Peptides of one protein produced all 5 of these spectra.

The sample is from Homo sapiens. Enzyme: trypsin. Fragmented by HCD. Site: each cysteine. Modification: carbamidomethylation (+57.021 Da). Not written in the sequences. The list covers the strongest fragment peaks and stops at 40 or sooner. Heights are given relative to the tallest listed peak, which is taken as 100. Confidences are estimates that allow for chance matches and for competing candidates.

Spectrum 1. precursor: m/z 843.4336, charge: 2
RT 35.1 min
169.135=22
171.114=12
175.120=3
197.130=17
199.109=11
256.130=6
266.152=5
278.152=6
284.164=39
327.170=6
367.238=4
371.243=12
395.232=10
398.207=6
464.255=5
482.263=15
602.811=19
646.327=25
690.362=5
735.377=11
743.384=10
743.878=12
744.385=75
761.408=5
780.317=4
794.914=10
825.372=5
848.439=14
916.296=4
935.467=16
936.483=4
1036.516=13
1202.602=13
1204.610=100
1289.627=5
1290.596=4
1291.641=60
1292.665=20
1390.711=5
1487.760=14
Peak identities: 1204.610 y12, 744.385 y15(2+), 1291.641 y13, 284.164 PVS internal, 646.327 y13(2+), 169.135 PV-CO internal, 602.811 y12(2+), 197.130 PV internal, 935.467 y9, 482.263 b5, 1487.760 y15, 848.439 y8, 1036.516 y10, 371.243 y3, 171.114 a2, 199.109 b2, 735.377 y15-H2O(2+), 794.914 y16(2+), 743.384 y7-H2O, 395.232 b4, 256.130 SPA internal, 278.152 b3-H2O, 690.362 y6, 761.408 y7, 1390.711 y14, 464.255 b5-H2O, 266.152 PVS-H2O internal, 367.238 a4, 175.120 y1
Match: PTPVSPATSSASTMPVR (confidence 99%)

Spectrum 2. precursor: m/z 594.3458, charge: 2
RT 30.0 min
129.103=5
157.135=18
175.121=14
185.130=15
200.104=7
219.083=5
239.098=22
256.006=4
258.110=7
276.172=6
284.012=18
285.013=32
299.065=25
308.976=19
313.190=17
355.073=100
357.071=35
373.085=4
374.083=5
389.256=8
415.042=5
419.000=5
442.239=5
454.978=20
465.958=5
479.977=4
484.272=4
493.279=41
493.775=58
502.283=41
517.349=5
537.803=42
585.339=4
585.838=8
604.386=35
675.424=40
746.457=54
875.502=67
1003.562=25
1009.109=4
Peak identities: 875.502 y8, 493.775 y9-NH3(2+), 746.457 y7, 537.803 y10(2+), 502.283 y9(2+), 493.279 y9-H2O(2+), 675.424 y6, 604.386 y5, 1003.562 y9, 157.135 a2, 313.190 b3, 185.130 b2, 175.121 y1, 585.838 precursor-NH3(2+), 389.256 y3, 258.110 QE internal, 200.104 AQ internal, 276.172 y2, 517.349 y4, 442.239 b4, 585.339 precursor-H2O(2+)
Match: LAQEAASKLTR (confidence 99%)

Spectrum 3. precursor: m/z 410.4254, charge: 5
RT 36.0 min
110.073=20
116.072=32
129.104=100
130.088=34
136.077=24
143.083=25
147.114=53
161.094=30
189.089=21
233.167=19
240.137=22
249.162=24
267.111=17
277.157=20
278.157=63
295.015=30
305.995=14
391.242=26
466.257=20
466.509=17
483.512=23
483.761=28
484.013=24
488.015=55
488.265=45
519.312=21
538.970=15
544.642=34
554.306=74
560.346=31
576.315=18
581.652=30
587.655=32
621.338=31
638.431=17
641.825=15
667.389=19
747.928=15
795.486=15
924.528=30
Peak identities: 129.104 y1-H2O, 554.306 y4, 278.157 y2, 147.114 y1, 544.642 y13(3+), 130.088 y1-NH3, 587.655 y14(3+), 621.338 y15(3+), 161.094 ST-CO internal, 924.528 y7, 391.242 y3, 136.077 immonium Y, 249.162 IY-CO internal, 189.089 ST internal, 519.312 y8(2+), 277.157 IY internal, 110.073 immonium H, 667.389 y5, 267.111 EH internal, 747.928 y12(2+), 795.486 y6
Match: VSTEHTNNKIEKIYIMK (confidence 99%)

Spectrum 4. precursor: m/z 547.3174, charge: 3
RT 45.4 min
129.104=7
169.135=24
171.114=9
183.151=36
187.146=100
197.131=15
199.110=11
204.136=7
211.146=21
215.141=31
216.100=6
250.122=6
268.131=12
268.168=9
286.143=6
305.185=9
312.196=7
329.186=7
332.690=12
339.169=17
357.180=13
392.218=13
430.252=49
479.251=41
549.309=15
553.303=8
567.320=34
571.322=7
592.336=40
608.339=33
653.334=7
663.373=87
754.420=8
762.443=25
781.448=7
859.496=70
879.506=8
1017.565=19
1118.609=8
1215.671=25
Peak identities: 187.146 a2, 663.373 y7, 859.496 y9, 430.252 y9(2+), 479.251 y5, 592.336 y6, 183.151 LP-CO internal, 567.320 PIPTSA internal, 608.339 y13(2+), 215.141 b2, 1215.671 y13, 762.443 y8, 211.146 LP internal, 1017.565 y11, 197.131 b2-H2O, 392.218 y4, 357.180 PTSA internal, 268.131 PTS-H2O internal, 199.110 PT internal, 305.185 y3, 268.168 APV internal, 171.114 VA internal, 1118.609 y12, 553.303 PTSAPV internal, 781.448 b8, 204.136 y2, 129.104 y1-H2O, 312.196 b3, 286.143 PTS internal
Match: TLPIPTSAPVALSSTGK (confidence 99%)

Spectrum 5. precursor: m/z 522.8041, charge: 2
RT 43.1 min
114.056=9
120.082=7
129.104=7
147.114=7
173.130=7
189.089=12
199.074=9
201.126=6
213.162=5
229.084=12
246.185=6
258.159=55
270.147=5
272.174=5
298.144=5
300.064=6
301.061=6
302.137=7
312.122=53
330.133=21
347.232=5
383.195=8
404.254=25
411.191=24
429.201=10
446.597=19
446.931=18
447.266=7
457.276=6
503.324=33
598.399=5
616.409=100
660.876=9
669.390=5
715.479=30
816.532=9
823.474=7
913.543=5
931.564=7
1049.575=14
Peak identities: 616.409 y6, 312.122 b3-H2O, 503.324 y5, 715.479 y7, 404.254 y4, 411.191 b4-H2O, 330.133 b3, 229.084 b2, 429.201 b4, 114.056 b1, 816.532 y8, 147.114 y1, 173.130 TV-CO internal, 129.104 y1-H2O, 931.564 y9, 302.137 a3, 246.185 y2, 201.126 TV internal, 457.276 y9-H2O(2+), 598.399 y6-H2O, 213.162 VI internal, 347.232 y3, 913.543 y9-H2O
Match: (+42.01)-ADTVIVGTVK (confidence 99%)

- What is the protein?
  Tumor necrosis factor receptor superfamily member 8 (TNFRSF8, P28908).

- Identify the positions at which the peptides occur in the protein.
  PTPVSPATSSASTMPVR (179-195), LAQEAASKLTR (200-210), TLPIPTSAPVALSSTGK (363-379), VSTEHTNNKIEKIYIMK (505-521), ADTVIVGTVK (522-531).

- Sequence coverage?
  72 of 595 residues; coverage 12%.